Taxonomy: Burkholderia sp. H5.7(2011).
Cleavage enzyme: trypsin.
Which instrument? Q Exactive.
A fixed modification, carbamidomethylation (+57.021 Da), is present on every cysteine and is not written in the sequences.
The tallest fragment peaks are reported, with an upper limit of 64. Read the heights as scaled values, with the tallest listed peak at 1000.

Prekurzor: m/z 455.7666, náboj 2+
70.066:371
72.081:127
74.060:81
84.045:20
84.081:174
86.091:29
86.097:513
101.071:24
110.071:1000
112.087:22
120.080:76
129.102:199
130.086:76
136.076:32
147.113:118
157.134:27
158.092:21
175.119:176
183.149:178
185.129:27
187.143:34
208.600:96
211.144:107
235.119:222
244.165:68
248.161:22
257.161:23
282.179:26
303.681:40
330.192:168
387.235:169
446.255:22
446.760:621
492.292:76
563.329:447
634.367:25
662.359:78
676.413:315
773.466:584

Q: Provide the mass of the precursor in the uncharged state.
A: Mass (neutral) 909.519 Da, computed as (m/z − 1.00728) × 2.

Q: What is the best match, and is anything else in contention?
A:
1) HPLAAFVR - 99%

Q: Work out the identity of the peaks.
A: 175.119 = y1 +R, 492.292 = y4 +AFV, 563.329 = y5 +A, 676.413 = y6 +L, 773.466 = y7 +P, 387.235 = y7++, 235.119 = b2 +HP, 158.092 = y1-NH3, 257.161 = y2-NH3, 330.192 = b3-H2O, 446.760 = parent-H2O++, 157.134 = internal LA-CO, 183.149 = internal PL-CO, 185.129 = internal LA, 211.144 = internal PL, 282.179 = internal PLA, 70.066 = imm(P), 72.081 = imm(V), 86.097 = imm(L/I), 110.071 = imm(H), 112.087 = imm(R-NH3), 120.080 = imm(F)

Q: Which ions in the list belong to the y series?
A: y1, y4, y5, y6 and y7.

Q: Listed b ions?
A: b2.